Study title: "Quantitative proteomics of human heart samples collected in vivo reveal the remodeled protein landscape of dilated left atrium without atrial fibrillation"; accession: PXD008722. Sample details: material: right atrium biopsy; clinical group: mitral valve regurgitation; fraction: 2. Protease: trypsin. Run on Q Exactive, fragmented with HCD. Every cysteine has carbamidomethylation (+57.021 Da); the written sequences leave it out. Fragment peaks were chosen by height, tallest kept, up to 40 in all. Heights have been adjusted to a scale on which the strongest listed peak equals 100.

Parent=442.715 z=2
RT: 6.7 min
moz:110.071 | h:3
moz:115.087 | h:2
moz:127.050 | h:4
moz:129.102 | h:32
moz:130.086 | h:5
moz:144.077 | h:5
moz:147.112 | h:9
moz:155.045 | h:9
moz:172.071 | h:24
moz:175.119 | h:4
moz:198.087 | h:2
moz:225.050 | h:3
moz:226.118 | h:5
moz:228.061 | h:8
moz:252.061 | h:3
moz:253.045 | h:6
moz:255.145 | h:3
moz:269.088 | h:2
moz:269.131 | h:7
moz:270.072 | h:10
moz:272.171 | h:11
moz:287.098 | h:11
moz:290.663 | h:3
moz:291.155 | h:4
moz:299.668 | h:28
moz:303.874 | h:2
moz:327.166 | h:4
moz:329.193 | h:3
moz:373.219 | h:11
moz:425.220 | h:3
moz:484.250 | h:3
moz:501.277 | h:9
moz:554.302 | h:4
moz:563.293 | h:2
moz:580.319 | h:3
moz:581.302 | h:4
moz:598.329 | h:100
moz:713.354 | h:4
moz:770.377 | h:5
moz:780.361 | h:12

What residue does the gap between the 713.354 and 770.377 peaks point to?
The residue matching the gap of 57.023 is glycine (G), residue mass 57.021.

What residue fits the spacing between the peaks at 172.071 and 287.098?
For a gap of 115.027, the match is aspartate (D), with residue mass 115.027.

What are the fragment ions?
144.077 a2+ | 155.045 b2-NH3+ | 172.071 b2+ | 175.119 y1+ | 226.118 internal-PQ | 255.145 y2-NH3+ | 269.088 b3-H2O+ | 270.072 b3-NH3+ | 272.171 y2+ | 287.098 b3+ | 290.663 y5-H2O++ | 291.155 y5-NH3++ | 299.668 y5++ | 327.166 internal-PQT | 373.219 y3+ | 484.250 y4-NH3+ | 501.277 y4+ | 580.319 y5-H2O+ | 581.302 y5-NH3+ | 598.329 y5+ | 713.354 y6+ | 770.377 y7+

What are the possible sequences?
{"NGDPQTPR": "firm"}